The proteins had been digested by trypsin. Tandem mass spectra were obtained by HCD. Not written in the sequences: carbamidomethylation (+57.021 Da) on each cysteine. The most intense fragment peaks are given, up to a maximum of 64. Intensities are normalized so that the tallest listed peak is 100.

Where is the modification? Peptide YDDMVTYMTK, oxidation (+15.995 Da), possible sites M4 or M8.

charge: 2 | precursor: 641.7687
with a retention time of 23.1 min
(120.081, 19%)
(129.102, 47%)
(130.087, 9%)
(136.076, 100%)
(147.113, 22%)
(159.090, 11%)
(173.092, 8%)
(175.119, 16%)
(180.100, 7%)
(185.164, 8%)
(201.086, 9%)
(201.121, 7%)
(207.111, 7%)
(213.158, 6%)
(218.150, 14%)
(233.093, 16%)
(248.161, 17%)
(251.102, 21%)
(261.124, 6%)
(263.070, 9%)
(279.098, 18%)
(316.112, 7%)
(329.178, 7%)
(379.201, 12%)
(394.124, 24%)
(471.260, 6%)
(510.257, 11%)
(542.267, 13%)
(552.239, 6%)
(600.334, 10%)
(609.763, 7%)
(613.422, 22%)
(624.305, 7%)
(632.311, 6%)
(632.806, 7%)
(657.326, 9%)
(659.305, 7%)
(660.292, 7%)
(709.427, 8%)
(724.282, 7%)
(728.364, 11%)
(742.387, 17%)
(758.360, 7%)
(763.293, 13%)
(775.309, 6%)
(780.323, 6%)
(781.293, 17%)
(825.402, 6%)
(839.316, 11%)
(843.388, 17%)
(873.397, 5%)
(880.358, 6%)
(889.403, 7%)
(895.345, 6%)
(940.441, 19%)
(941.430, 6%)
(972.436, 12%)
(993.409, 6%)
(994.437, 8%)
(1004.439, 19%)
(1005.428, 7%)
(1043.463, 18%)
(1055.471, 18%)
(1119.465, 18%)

The peptide is YDDM[Oxidation]VTYMTK, with the modification on M4. Putting the modification on M4 matches y3 at 379.201, y4 at 542.267 and y6 at 742.387; putting it on M8 does not.

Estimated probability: 0.98
Annotated peaks:
ion	m/z
Y immonium	136.076
y1-H2O	129.102
b3	394.124
y1	147.113
a2	251.102
y8-CH4SO	940.441
y8	1004.439
b2	279.098
y9	1119.465
y9-CH4SO	1055.471
y2	248.161
y6	742.387
y4	542.267
y3	379.201
y1-NH3	130.087
y7	889.403